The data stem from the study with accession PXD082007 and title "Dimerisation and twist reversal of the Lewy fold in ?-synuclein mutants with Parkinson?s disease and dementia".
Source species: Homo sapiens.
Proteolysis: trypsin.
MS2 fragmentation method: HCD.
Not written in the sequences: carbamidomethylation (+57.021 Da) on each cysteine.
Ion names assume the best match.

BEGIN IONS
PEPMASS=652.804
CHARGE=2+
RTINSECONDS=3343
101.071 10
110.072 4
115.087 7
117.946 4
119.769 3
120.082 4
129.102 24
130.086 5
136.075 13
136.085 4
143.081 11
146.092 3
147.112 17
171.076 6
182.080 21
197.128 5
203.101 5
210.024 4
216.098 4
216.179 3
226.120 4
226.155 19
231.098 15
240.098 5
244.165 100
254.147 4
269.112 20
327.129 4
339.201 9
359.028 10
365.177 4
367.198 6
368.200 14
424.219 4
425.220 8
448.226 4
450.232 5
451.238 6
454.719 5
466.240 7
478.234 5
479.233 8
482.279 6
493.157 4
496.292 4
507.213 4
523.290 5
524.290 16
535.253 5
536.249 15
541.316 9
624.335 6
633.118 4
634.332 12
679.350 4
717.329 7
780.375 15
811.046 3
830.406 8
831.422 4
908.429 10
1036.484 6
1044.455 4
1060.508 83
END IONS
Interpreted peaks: y1 182.080 | y2 269.112 | b7 780.375 | Y immonium 136.075 | b2 143.081 | Q immonium 101.071 | b8 908.429 | a2 115.087 | b5 466.240 | b9 1036.484 | b8++ 454.719 | b5-H2O 448.226 | y4-H2O 507.213 | H immonium 110.072
Sequence: AAVSHWQQQSY, 99%
Modified residues: none; Formula: C58H81N17O18; Explained intensity: 21%; Bonds covered: 6 of 10; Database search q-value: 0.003; Source protein: Catenin beta-1 (CTNNB1, P35222); Species: Homo sapiens; Cleavage: one end was not made by the enzyme; Order taken from the database: V3-H5, W6-Q7